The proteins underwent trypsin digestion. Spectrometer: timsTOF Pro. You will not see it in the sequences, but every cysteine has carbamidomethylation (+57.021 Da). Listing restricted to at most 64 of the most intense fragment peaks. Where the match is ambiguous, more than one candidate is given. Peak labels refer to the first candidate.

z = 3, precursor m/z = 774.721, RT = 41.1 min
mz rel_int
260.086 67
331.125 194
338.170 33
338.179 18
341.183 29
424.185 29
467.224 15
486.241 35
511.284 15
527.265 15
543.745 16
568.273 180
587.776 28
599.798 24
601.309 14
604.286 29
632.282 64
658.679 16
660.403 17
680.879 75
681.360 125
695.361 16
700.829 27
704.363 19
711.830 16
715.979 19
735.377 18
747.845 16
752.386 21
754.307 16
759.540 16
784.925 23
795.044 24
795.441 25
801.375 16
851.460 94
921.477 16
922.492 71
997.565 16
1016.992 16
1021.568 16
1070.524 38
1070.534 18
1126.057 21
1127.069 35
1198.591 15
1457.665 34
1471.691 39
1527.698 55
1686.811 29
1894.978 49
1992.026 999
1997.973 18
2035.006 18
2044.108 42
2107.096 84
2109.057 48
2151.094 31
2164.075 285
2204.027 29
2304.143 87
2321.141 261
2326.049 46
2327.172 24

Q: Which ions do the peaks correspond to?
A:
m/z 338.179: y2
m/z 467.224: y3
m/z 568.273: y4
m/z 681.360: y5
m/z 341.183: y5++
m/z 851.460: y7
m/z 922.492: y8
m/z 1021.568: y9
m/z 511.284: y9++
m/z 680.879: y12++
m/z 784.925: y14++
m/z 1894.978: y16
m/z 1992.026: y17
m/z 2164.075: y19
m/z 1126.057: y20++
m/z 331.125: b4
m/z 754.307: b7
m/z 700.829: b13++
m/z 1471.691: b14
m/z 260.086: int. SGD
m/z 424.185: int. PYY
m/z 632.282: int. PYYAH

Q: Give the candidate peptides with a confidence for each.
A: ASGDPYYAHPIEVAGILTEYR
Confidence in the match: 99%
Competing matches: none